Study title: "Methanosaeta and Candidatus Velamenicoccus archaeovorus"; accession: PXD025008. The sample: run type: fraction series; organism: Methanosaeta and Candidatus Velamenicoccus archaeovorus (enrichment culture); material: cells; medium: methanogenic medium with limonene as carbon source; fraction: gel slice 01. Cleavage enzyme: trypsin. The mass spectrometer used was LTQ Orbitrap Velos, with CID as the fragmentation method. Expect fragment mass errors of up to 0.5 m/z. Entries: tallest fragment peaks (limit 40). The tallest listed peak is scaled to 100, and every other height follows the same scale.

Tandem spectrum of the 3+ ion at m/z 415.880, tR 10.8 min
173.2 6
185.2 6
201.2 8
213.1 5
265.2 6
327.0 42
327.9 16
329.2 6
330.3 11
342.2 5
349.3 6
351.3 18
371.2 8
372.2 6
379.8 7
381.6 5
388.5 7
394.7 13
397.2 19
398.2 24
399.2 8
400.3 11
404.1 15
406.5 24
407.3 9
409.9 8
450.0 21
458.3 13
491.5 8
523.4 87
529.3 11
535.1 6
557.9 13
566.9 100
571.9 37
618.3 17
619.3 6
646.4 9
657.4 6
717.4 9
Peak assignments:
- 371.2: y3
- 458.3: y4
- 529.3: y5
- 265.2: y5 2+
- 657.4: y7
- 329.2: y7 2+
- 400.3: y9 2+
- 450.0: y10 2+
- 523.4: y11 2+
- 566.9: y12 2+
- 201.2: b2
- 646.4: b7
- 717.4: b8
- 394.7: b9 2+
- 557.9: y12-H2O 2+
- 330.3: b3-H2O
- 173.2: a2
- 409.9: prec-H2O 3+
Top hit: LSM(+15.99)VAAGAASSHK
Est. probability: 99%
Elemental formula: C51H88N16O18S | Bond coverage: 9 of 12 | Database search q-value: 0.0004 | Measured neutral mass: 1244.618 Da | Order not fixed by the main ion series: S11-K13